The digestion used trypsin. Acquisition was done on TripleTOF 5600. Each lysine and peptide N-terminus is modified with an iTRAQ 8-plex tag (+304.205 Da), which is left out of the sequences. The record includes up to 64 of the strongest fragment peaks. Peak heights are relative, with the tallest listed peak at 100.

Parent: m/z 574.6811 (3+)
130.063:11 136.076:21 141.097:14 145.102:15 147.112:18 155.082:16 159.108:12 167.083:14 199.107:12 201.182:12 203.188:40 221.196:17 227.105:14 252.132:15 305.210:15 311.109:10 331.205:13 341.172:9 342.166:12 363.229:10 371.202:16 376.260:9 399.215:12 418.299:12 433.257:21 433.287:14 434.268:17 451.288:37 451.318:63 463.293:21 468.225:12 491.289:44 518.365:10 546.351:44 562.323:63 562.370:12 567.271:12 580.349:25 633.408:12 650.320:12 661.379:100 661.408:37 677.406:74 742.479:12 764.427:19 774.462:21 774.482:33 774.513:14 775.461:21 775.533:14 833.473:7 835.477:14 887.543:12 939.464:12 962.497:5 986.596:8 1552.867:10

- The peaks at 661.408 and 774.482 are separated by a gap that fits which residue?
  The difference is 113.074, which corresponds to leucine or isoleucine (L/I), residue mass 113.084.

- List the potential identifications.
  WAVLIASPEK - near certain, 99%

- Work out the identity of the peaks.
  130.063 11 n/a
136.076 21 n/a
141.097 14 n/a
145.102 15 n/a
147.112 18 n/a
155.082 16 n/a
159.108 12 n/a
167.083 14 n/a
199.107 12 n/a
201.182 12 n/a
203.188 40 n/a
221.196 17 n/a
227.105 14 n/a
252.132 15 n/a
305.210 15 whole tag
311.109 10 n/a
331.205 13 n/a
341.172 9 n/a
342.166 12 n/a
363.229 10 n/a
371.202 16 n/a
376.260 9 n/a
399.215 12 n/a
418.299 12 n/a
433.257 21 n/a
433.287 14 n/a
434.268 17 n/a
451.288 37 n/a
451.318 63 y1
463.293 21 a1
468.225 12 n/a
491.289 44 b1
518.365 10 n/a
546.351 44 n/a
562.323 63 b2
562.370 12 y2-H2O
567.271 12 n/a
580.349 25 y2
633.408 12 a3
650.320 12 n/a
661.379 100 n/a
661.408 37 b3
677.406 74 y3
742.479 12 n/a
764.427 19 y4
774.462 21 n/a
774.482 33 b4
774.513 14 n/a
775.461 21 n/a
775.533 14 n/a
833.473 7 n/a
835.477 14 y5
887.543 12 b5
939.464 12 n/a
962.497 5 n/a
986.596 8 n/a
1552.867 10 n/a

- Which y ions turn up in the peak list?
  y1, y2, y3, y4 and y5.